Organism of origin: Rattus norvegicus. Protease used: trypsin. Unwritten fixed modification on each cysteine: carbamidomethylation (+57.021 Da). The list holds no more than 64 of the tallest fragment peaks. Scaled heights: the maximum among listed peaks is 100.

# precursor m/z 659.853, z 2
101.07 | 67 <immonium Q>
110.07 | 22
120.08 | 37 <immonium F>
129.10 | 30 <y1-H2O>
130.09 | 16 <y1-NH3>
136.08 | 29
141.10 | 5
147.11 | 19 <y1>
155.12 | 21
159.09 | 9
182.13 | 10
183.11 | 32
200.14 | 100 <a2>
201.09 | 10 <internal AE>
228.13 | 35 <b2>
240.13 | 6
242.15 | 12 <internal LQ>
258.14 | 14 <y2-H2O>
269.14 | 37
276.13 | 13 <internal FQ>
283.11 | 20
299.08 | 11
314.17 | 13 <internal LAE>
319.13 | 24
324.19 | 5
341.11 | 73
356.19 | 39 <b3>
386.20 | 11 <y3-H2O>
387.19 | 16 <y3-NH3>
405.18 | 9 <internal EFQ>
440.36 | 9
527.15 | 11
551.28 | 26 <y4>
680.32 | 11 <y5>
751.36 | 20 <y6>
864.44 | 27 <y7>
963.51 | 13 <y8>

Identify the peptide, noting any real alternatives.
NLQVLAEFQEK, 99%

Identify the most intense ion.
That peak, m/z 200.14, is a2: the first 2 residues (NL), charge 1+, minus CO.

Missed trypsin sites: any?
None.